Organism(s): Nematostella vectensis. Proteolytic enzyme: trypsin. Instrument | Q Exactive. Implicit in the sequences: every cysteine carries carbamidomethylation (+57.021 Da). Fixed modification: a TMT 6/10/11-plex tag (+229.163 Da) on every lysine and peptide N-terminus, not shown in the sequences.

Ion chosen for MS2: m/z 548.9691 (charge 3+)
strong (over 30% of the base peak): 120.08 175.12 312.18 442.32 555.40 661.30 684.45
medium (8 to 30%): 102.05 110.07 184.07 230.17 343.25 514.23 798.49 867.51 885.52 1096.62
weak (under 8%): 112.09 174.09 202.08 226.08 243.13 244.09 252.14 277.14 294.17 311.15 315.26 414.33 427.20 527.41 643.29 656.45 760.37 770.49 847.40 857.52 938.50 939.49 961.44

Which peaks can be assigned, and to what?
imm. E = 102.05, imm. H = 110.07, imm. R-NH3 = 112.09, imm. F = 120.08, internal NS-CO = 174.09, y1 = 175.12, internal NS-H2O = 184.07, internal NS = 202.08, internal EN-H2O = 226.08, tag ion = 230.17, internal LE = 243.13, internal EN = 244.09, y2-H2O = 294.17, y2 = 312.18, a1 = 315.26, b1 = 343.25, a2 = 414.33, y3 = 427.20, b2 = 442.32, y4 = 514.23, a3 = 527.41, b3 = 555.40, y5-H2O = 643.29, a4 = 656.45, y5 = 661.30, b4 = 684.45, y6 = 760.37, a5 = 770.49, b5 = 798.49, y7 = 847.40, a6 = 857.52, b6-H2O = 867.51, b6 = 885.52, y8 = 961.44

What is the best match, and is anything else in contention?
IVLENSVFSDHR [99%]

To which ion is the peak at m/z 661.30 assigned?
m/z 661.30 is identified as y5, representing the last 5 residues (FSDHR), charge 1+.

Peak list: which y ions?
y1, y2, y3, y4, y5, y6, y7 and y8.

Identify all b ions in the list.
b1, b2, b3, b4, b5 and b6.